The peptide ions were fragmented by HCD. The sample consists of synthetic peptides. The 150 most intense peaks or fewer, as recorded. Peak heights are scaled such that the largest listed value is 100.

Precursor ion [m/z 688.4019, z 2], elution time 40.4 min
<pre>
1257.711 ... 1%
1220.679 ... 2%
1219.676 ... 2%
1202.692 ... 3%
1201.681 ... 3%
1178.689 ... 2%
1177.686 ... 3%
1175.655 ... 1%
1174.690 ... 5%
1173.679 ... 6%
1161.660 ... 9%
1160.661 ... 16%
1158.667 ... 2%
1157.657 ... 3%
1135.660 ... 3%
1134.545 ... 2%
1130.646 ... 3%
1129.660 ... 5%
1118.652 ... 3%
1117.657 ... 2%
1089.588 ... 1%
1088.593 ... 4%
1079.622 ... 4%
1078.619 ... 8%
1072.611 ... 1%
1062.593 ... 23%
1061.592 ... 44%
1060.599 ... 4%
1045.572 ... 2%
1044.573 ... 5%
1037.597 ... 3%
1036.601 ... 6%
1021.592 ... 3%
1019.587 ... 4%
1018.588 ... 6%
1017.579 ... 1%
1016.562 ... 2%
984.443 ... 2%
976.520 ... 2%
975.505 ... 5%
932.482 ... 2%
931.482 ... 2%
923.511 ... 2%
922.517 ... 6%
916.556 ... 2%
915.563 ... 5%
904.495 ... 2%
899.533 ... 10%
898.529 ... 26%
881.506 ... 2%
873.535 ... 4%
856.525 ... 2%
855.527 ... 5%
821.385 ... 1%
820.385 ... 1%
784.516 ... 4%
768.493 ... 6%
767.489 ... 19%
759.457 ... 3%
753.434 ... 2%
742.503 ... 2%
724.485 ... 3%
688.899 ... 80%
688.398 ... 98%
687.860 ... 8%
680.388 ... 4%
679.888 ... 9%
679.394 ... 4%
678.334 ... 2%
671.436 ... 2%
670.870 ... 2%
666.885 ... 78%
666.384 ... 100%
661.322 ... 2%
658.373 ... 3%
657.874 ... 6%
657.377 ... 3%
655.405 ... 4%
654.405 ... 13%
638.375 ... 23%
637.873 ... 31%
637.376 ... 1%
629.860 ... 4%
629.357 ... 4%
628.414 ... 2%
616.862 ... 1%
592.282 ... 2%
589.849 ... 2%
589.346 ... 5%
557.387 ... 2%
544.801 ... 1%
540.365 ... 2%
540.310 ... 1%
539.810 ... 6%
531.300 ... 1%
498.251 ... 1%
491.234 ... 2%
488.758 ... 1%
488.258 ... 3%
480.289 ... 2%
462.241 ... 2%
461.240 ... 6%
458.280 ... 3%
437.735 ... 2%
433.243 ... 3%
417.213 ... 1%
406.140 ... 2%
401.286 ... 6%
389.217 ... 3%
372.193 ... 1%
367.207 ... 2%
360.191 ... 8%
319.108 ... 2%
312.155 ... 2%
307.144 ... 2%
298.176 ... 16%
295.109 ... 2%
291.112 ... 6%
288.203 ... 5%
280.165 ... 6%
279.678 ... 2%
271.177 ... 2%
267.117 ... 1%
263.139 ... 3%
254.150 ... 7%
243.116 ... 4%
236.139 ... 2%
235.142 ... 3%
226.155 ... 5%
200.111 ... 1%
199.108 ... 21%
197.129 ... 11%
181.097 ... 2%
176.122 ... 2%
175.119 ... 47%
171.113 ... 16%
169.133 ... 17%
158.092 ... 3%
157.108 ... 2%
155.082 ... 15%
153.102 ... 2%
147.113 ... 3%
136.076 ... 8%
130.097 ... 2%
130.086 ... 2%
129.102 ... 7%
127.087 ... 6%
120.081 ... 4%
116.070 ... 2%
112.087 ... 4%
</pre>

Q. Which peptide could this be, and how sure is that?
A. TPVYMLNRIIR (prob. 90%)

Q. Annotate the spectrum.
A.
| m/z | ion |
|---|---|
| 112.087 | imm(R-NH3) |
| 136.076 | imm(Y) |
| 157.108 | y1-H2O |
| 158.092 | y1-NH3 |
| 169.133 | int. PV-CO |
| 171.113 | a2 |
| 175.119 | y1 |
| 176.122 | y1 iso1 |
| 181.097 | b2-H2O |
| 197.129 | int. PV |
| 199.108 | b2 |
| 200.111 | b2 iso1 |
| 235.142 | int. VY-CO |
| 263.139 | int. VY |
| 267.117 | int. YM-CO |
| 271.177 | y2-NH3 |
| 280.165 | b3-H2O |
| 288.203 | y2 |
| 295.109 | int. YM |
| 298.176 | b3 |
| 360.191 | int. PVY |
| 401.286 | y3 |
| 433.243 | a4 |
| 458.280 | y7++ |
| 461.240 | b4 |
| 462.241 | b4 iso1 |
| 488.258 | b8++ |
| 488.758 | b8++ iso1 |
| 491.234 | int. PVYM |
| 531.300 | y8-NH3++ |
| 539.810 | y8++ |
| 540.310 | y8++ iso1 |
| 540.365 | y4-NH3 |
| 544.801 | b9++ |
| 557.387 | y4 |
| 589.346 | y9++ |
| 589.849 | y9++ iso1 |
| 592.282 | b5 |
| 629.357 | y10-NH3++ |
| 629.860 | y10-NH3++ iso1 |
| 637.873 | y10++ |
| 638.375 | y10++ iso1 |
| 654.405 | y5-NH3 |
| 655.405 | y5-NH3 iso1 |
| 671.436 | y5 |
| 679.394 | precursor-H2O++ |
| 679.888 | precursor-NH3++ |
| 680.388 | precursor-NH3++ iso1 |
| 688.398 | precursor++ |
| 688.899 | precursor++ iso1 |
| 767.489 | y6-NH3 |
| 768.493 | y6-NH3 iso1 |
| 784.516 | y6 |
| 898.529 | y7-NH3 |
| 899.533 | y7-NH3 iso1 |
| 915.563 | y7 |
| 975.505 | b8 |
| 1060.599 | a9 |
| 1061.592 | y8-NH3 |
| 1062.593 | y8-NH3 iso1 |
| 1078.619 | y8 |
| 1079.622 | y8 iso1 |
| 1088.593 | b9 |
| 1089.588 | b9 iso1 |
| 1160.661 | y9-NH3 |
| 1161.660 | y9-NH3 iso1 |
| 1173.679 | a10 |
| 1174.690 | a10 iso1 |
| 1177.686 | y9 |
| 1178.689 | y9 iso1 |
| 1201.681 | b10 |
| 1202.692 | b10 iso1 |
| 1257.711 | y10-NH3 |

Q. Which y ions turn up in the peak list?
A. y1, y2, y3, y4, y5, y6, y7, y8, y9 and y10.